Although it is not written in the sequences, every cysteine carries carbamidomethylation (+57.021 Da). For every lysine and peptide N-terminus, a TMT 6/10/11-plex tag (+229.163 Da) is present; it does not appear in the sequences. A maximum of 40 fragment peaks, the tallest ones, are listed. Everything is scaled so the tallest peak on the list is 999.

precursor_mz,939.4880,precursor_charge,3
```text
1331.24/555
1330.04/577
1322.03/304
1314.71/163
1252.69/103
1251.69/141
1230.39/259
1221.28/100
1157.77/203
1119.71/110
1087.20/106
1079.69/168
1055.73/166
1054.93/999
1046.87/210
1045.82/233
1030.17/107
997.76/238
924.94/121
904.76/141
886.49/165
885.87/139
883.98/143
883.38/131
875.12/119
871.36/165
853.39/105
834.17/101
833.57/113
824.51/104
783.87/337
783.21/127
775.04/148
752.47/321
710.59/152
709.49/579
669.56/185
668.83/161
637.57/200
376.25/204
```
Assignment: QGTELLIQSDNDTVINDWFK with a sodium ion in place of a proton (+21.982 Da) (unlocalised), probability 40%
Annotated peaks:
- 376.25: y1
- 668.83: b10^2
- 709.49: y3
- 710.59: y3 13C
- 783.87: b12^2
- 824.51: y4
- 834.17: b13^2
- 853.39: b6-H2O or y12^2
- 871.36: b6
- 883.38: b14^2
- 1030.17: y15^2
- 1054.93: b17^2
- 1221.28: b19^2 or y19-H2O^2
- 1230.39: y19^2
- 1251.69: y8
- 1252.69: y8 13C

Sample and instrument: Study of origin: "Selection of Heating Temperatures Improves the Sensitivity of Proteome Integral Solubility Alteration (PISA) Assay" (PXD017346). The sample was sourced from Homo sapiens. Recorded for this sample: material: cell line lysate. Proteins were proteolysed with trypsin. For these measurements the instrument was Orbitrap Fusion and fragmentation was done by CID. Fragment tolerance: 0.5 m/z.